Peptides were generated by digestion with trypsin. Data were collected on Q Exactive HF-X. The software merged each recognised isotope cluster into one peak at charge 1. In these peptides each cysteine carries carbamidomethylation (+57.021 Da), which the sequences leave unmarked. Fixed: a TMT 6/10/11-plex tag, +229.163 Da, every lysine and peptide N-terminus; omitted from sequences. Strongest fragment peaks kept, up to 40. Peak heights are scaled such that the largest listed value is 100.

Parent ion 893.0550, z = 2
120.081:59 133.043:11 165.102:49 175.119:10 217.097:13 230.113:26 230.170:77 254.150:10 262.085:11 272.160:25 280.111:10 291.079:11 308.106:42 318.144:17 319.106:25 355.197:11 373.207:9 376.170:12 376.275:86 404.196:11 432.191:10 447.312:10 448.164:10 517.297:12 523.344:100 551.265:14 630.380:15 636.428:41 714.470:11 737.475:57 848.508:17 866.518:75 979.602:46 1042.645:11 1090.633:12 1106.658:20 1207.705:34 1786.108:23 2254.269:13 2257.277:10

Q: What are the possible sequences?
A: WTLIGGITGPIAK, 99%

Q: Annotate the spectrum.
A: 230.17 (whole tag), 376.28 (y1), 447.31 (y2), 517.30 (b2), 630.38 (b3), 714.47 (y5), 1042.65 (y9), 1207.71 (b10-H2O)

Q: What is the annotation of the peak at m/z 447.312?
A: You are looking at y2 at m/z 447.312, which corresponds to the last 2 residues (AK), charge 1+.

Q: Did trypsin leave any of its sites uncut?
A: The peptide contains none.